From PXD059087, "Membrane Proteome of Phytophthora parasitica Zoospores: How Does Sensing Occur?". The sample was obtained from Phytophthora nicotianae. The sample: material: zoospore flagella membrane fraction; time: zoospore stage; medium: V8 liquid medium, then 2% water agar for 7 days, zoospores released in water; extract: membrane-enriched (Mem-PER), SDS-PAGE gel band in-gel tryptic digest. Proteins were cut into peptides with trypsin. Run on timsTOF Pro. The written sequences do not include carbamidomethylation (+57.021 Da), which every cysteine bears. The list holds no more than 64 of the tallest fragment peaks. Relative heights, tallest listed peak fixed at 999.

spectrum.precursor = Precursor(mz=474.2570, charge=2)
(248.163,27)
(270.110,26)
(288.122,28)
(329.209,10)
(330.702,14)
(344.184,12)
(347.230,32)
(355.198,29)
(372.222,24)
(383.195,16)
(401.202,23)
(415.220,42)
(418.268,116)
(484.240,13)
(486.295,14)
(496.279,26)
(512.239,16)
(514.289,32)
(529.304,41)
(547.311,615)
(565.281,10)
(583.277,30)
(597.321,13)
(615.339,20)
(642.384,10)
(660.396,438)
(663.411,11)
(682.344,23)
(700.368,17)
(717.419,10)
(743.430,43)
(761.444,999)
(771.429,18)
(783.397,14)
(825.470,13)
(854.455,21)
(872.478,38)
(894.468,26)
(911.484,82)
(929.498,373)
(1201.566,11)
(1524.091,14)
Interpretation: GETIEAVTK - 0.99
Modified residues: none; Formula: C40H70N10O16; Error: +2.4 ppm; Bonds covered: 6 of 8; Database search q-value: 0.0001; Neutral mass: 946.499 Da; Order taken from the database: G1-E2, T8-K9
Peak identities: 248.16 y2, 270.11 b3-H2O, 288.12 b3, 330.70 y6^2, 344.18 ETI internal, 347.23 y3, 372.22 y7-H2O^2, 383.20 b4-H2O, 401.20 b4, 415.22 TIEA internal, 418.27 y4, 512.24 b5-H2O, 529.30 y5-H2O, 547.31 y5, 583.28 b6-H2O, 642.38 y6-H2O, 660.40 y6, 682.34 b7-H2O, 743.43 y7-H2O, 761.44 y7, 783.40 b8-H2O, 872.48 y8-H2O